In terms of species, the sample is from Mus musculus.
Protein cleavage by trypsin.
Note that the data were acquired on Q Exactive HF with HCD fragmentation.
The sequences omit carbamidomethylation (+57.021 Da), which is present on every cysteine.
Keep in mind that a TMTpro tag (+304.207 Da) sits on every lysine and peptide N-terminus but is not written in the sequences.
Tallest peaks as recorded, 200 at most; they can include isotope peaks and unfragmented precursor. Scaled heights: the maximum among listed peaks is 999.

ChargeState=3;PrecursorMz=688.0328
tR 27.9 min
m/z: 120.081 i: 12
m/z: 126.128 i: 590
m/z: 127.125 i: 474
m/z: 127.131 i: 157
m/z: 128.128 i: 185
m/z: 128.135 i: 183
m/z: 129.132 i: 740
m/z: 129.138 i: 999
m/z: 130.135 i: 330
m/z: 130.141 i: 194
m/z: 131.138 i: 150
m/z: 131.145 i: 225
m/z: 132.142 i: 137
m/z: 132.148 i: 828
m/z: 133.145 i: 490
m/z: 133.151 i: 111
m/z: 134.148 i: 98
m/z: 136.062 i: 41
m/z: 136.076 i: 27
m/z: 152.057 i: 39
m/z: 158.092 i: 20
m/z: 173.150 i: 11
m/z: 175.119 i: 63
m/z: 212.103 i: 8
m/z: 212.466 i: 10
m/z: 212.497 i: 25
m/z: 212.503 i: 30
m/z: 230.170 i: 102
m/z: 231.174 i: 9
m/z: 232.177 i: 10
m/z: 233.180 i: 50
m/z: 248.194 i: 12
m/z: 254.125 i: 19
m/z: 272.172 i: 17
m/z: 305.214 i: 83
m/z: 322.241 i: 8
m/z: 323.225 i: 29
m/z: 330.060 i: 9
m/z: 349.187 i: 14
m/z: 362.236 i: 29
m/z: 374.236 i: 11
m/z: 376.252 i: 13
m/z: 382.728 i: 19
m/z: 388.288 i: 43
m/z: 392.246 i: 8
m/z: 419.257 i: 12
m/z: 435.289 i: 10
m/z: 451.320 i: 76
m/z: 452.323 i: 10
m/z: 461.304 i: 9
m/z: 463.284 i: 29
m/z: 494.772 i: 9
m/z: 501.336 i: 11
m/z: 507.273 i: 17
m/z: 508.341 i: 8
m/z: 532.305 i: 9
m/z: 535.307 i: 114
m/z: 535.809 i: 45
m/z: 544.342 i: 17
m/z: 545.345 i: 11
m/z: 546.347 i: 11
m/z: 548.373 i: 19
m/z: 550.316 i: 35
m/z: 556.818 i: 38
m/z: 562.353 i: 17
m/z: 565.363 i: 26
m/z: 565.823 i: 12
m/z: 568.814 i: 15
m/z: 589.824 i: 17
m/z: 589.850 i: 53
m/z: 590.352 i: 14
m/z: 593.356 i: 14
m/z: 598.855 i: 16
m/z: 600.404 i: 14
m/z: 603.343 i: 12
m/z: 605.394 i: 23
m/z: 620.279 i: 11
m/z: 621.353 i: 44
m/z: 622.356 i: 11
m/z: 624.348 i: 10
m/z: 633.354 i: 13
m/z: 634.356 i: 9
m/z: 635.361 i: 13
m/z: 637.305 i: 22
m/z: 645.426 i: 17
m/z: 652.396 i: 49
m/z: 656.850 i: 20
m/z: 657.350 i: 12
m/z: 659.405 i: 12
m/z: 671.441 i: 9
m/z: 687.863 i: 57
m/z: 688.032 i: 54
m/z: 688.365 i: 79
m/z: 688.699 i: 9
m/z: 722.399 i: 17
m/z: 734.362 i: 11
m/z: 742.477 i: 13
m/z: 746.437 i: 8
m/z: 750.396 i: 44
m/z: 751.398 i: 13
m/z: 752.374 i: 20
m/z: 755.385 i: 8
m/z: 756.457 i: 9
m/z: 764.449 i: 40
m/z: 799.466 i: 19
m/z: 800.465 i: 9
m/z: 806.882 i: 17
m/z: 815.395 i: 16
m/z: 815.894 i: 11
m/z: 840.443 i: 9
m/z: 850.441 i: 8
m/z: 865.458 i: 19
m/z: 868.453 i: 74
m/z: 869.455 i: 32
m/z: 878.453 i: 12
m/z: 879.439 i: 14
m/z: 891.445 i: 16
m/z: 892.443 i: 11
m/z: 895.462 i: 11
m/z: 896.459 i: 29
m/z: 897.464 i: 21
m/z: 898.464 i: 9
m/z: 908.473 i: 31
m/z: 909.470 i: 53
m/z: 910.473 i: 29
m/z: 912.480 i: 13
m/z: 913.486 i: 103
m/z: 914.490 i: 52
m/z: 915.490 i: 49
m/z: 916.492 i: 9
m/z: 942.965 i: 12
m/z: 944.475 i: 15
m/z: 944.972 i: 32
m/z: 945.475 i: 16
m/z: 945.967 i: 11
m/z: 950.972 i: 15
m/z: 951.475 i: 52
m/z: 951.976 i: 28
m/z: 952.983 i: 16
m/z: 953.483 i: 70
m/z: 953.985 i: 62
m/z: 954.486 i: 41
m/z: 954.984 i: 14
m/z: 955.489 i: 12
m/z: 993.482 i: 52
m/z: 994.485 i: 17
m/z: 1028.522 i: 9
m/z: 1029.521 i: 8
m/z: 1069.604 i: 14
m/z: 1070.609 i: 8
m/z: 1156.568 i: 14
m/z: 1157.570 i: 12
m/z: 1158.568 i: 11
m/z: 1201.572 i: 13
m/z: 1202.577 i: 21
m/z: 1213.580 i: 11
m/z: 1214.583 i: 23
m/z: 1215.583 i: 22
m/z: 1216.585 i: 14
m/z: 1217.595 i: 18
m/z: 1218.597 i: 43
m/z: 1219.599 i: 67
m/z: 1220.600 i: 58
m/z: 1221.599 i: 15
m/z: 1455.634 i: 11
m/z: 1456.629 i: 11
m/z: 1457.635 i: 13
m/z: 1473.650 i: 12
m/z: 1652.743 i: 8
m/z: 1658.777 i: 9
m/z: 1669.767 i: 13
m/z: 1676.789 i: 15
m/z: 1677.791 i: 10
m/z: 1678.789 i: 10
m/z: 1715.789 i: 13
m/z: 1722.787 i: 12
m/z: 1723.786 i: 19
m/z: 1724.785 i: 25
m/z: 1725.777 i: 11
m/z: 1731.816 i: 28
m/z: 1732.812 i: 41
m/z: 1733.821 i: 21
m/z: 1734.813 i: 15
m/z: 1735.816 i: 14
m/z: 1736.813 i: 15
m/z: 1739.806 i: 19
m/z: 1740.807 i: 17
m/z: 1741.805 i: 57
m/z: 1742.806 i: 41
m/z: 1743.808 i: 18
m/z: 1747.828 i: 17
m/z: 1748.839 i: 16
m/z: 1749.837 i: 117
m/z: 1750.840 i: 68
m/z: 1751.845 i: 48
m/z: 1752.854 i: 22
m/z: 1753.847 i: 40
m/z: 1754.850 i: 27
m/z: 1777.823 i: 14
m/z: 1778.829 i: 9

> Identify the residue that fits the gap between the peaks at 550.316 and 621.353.
The match is alanine (A): gap 71.037, residue mass 71.037.

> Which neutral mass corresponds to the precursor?
Computed: 2061.077 Da. Method: (m/z − 1.00728) × 3.

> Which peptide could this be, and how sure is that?
GTSAEQDNRFSNK
Estimated probability: 99%
Competing matches: none in contention

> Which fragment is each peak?
120.081 is F immonium; 126.128 is reporter ion; 127.125 is reporter ion; 127.131 is reporter ion; 128.128 is reporter ion; 128.135 is reporter ion; 129.132 is reporter ion; 129.138 is reporter ion; 130.135 is reporter ion; 130.141 is reporter ion; 131.138 is reporter ion; 131.145 is reporter ion; 132.142 is reporter ion; 132.148 is reporter ion; 133.145 is reporter ion; 133.151 is reporter ion; 134.148 is reporter ion; 305.214 is whole tag; 362.236 is b1; 435.289 is a2; 451.320 is y1; 452.323 is y1 isotope; 463.284 is b2; 532.305 is b3-H2O; 535.307 is y6++; 535.809 is y6++ isotope; 550.316 is b3; 565.363 is y2; 593.356 is a4; 603.343 is b4-H2O; 621.353 is b4; 622.356 is b4 isotope; 652.396 is y3; 656.850 is y8++; 657.350 is y8++ isotope; 688.032 is parent+++; 688.365 is parent+++ isotope; 688.699 is parent+++ 2nd isotope; 722.399 is a5; 750.396 is b5; 751.398 is b5 isotope; 799.466 is y4; 800.465 is y4 isotope; 878.453 is b6; 993.482 is b7; 994.485 is b7 isotope; 1069.604 is y6; 1070.609 is y6 isotope

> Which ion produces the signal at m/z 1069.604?
m/z 1069.604 represents y6, namely the last 6 residues (NRFSNK), charge 1+.